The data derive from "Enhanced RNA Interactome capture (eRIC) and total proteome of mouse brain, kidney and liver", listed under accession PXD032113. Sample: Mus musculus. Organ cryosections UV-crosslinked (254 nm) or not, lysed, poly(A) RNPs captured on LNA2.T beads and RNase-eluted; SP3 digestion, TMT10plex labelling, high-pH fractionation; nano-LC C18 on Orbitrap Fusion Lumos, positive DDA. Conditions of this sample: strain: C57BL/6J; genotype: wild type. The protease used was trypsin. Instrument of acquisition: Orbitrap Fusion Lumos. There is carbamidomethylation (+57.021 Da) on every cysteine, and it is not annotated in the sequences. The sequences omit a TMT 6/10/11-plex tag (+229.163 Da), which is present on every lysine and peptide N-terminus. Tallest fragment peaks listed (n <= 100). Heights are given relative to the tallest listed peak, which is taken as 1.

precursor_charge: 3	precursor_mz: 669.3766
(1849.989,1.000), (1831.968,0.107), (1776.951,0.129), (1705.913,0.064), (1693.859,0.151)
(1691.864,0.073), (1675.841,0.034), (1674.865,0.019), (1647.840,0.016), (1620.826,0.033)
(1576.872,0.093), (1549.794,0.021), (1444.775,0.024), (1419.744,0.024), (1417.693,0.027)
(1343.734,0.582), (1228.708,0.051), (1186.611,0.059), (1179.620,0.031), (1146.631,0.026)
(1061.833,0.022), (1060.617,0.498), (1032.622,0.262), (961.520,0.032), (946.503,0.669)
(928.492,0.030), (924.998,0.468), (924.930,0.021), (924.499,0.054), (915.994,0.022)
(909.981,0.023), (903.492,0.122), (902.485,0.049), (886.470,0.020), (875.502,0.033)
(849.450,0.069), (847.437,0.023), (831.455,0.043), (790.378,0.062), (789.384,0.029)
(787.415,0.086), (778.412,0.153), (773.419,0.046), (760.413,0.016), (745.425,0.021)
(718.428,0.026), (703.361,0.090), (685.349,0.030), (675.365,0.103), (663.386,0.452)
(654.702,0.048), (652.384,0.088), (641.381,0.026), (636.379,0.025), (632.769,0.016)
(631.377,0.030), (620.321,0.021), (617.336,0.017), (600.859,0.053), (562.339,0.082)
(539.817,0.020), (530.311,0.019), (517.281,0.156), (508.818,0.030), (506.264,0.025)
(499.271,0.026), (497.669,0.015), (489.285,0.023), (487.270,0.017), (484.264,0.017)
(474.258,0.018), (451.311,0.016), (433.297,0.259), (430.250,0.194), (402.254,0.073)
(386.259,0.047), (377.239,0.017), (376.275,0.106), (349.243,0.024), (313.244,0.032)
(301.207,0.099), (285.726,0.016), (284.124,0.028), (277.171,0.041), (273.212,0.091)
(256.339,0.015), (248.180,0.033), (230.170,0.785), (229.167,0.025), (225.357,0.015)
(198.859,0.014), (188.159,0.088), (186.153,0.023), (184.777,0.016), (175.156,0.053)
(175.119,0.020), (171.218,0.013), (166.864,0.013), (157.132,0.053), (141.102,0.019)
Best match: AESWKPADTEGK
Probability correct: 99%
Modifications: only the fixed ones; Theoretical neutral mass: 2005.1089 Da; Error: -0.5 ppm; Share of listed intensity explained: 59%; Organism: Mus musculus; Neutral mass: 2005.108 Da
Identified fragments: 376.275 y1, 433.297 y2, 562.339 y3, 663.386 y4, 778.412 y5, 849.450 y6, 946.503 y7, 652.384 y8++, 745.425 y9++, 1576.872 y10, 1705.913 y11, 301.207 b1, 430.250 b2, 517.281 b3, 703.361 b4, 1060.617 b5, 1228.708 b7, 1343.734 b8, 1444.775 b9, 787.415 b10++, 928.492 y7-H2O, 499.271 b3-H2O, 685.349 b4-H2O, 273.212 a1, 402.254 a2, 489.285 a3, 675.365 a4, 1032.622 a5, 284.124 int. PAD, 631.377 int. SWK, 641.381 int. KPAD, 760.413 int. ESWK, 230.170 tag ion